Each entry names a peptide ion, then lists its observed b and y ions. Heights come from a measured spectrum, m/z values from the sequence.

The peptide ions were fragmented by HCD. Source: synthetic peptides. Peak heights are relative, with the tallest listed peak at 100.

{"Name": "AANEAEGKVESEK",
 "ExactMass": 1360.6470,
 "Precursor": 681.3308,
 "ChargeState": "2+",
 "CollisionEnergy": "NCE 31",
 "ms2": [[143.081, 19.4, "b2+"], [147.113, 36.5, "y1+"], [257.124, 22.5, "b3+"], [276.155, 13.5, "y2+"], [363.187, 44.1, "y3+"], [386.167, 23.9, "b4+"], [457.204, 9.6, "b5+"], [488.751, 12.0, "y9++"], [492.230, 24.7, "y4+"], [553.272, 29.5, "y10++"], [586.247, 6.2, "b6+"], [591.298, 30.8, "y5+"], [610.294, 61.6, "y11++"], [645.812, 21.3, "y12++"], [771.363, 6.2, "b8+"], [776.415, 57.3, "y7+"], [870.432, 12.1, "b9+"], [905.457, 61.6, "y8+"], [976.495, 100.0, "y9+"], [999.474, 18.0, "b10+"], [1086.506, 5.0, "b11+"], [1105.537, 26.1, "y10+"], [1215.549, 7.5, "b12+"], [1219.580, 11.6, "y11+"]]}

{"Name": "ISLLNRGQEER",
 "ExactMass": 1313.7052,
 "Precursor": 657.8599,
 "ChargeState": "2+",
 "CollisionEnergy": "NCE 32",
 "ms2": [[175.119, 63.5, "y1+"], [201.123, 19.5, "b2+"], [304.162, 100.0, "y2+"], [314.207, 12.4, "b3+"], [387.696, 3.6, "y6++"], [427.292, 2.4, "b4+"], [433.204, 3.6, "y3+"], [444.718, 2.7, "y7++"], [501.260, 4.3, "y8++"], [541.334, 1.1, "b5+"], [557.802, 6.7, "y9++"], [561.263, 2.9, "y4+"], [570.804, 1.3, "b10++"], [601.318, 8.4, "y10++"], [618.284, 31.5, "y5+"], [697.436, 10.8, "b6+"], [754.457, 2.9, "b7+"], [882.516, 7.0, "b8+"], [888.428, 1.7, "y7+"], [1001.512, 1.0, "y8+"], [1011.558, 53.0, "b9+"], [1140.601, 30.9, "b10+"]]}

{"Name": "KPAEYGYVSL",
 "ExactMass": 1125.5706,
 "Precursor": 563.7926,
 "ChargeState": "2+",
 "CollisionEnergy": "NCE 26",
 "ms2": [[132.102, 22.2, "y1+"], [219.134, 100.0, "y2+"], [226.155, 1.0, "b2+"], [297.192, 1.0, "b3+"], [318.202, 5.2, "y3+"], [323.663, 0.3, "b6++"], [405.195, 3.6, "b7++"], [426.235, 4.3, "b4+"], [454.729, 3.6, "b8++"], [481.266, 0.3, "y4+"], [498.245, 13.0, "b9++"], [538.287, 0.2, "y5+"], [589.298, 3.0, "b5+"], [646.320, 6.4, "b6+"], [701.350, 1.1, "y6+"], [809.383, 41.3, "b7+"], [908.451, 92.7, "b8+"], [995.483, 22.1, "b9+"], [998.483, 0.2, "y9+"]]}